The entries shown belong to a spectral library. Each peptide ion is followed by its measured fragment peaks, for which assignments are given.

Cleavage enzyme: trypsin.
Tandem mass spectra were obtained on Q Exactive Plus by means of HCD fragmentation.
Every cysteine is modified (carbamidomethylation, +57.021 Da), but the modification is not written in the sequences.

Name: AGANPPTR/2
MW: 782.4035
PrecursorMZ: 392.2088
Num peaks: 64
56.050 6
60.045 4
70.029 4
70.066 33 imm(P)
70.523 5
70.527 3
72.081 13
74.061 7 imm(T)
84.045 5
84.081 24
86.097 14
87.056 9 imm(N)
97.675 6
101.071 12 a2
110.071 12
115.087 4
120.081 9
127.087 5
129.066 27 b2
129.102 37
130.086 15
136.075 29
141.066 14
141.102 6
147.112 25
155.081 18
158.093 5 y1-NH3
169.061 3
173.092 5
173.128 6
175.119 19 y1
181.061 5
186.087 16 internal AN
188.103 3
198.088 7
200.102 15 b3
201.087 3
217.134 4
218.136 7
235.639 38 y4 2+
237.135 3
243.108 8 internal GAN
244.165 15
245.129 3
245.168 17
246.131 8
248.161 4
263.143 3
269.124 15
275.634 18
292.663 3 y5 2+
314.147 4 b4
356.195 3 y3-NH3
373.218 25 y3
410.242 3
452.262 4 y4-H2O
453.244 6 y4-NH3
470.202 3
470.272 100 y4
567.291 3 y5-NH3
584.314 16 y5
595.287 3
655.352 4 y6
712.373 4 y7
How sure: confident